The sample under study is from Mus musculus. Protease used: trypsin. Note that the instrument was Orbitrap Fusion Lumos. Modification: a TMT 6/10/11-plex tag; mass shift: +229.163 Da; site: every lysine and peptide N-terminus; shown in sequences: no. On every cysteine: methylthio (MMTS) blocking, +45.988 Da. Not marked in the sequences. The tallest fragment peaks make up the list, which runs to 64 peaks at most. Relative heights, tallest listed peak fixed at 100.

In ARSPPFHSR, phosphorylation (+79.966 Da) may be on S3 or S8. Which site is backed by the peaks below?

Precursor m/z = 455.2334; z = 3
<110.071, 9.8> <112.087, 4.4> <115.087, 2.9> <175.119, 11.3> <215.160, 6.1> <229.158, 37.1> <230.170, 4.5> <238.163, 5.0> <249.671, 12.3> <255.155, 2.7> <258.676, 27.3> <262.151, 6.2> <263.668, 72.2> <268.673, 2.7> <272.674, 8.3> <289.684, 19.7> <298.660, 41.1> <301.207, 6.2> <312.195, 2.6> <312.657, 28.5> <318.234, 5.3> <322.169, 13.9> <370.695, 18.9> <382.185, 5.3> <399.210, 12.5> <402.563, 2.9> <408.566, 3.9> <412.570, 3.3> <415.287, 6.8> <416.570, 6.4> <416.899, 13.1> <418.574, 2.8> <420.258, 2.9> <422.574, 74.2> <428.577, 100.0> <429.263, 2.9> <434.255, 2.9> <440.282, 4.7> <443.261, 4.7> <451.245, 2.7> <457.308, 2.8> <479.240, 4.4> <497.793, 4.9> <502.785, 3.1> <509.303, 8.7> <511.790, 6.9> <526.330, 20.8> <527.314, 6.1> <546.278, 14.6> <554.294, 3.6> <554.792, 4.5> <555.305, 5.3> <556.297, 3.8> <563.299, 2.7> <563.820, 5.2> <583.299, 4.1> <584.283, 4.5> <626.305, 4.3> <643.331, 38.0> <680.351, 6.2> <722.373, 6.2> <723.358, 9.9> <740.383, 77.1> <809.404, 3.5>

b3++ at 312.657, y5 at 643.331 and y6 at 740.383 can be explained by S3 but not by S8. The site of modification is S3; the peptide is ARS(+79.97)PPFHSR.

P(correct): 99%
Identified fragments: immonium H at 110.071 | immonium R-NH3 at 112.087 | y1 at 175.119 | b2++ at 229.158 | intact tag at 230.170 | y2 at 262.151 | b3-H3PO4++ at 263.668 | b1 at 301.207 | b4-H3PO4++ at 312.195 | b3++ at 312.657 | y5++ at 322.169 | y6++ at 370.695 | y3-NH3 at 382.185 | y3 at 399.210 | prec-H3PO4+++ at 422.574 | b6-H3PO4++ at 434.255 | b2-NH3 at 440.282 | b2 at 457.308 | internal PPFH at 479.240 | b7-H3PO4++ at 502.785 | b3-H3PO4 at 526.330 | y4 at 546.278 | y5-NH3 at 626.305 | y5 at 643.331 | y6-H2O at 722.373 | y6-NH3 at 723.358 | y6 at 740.383 | y7-H3PO4 at 809.404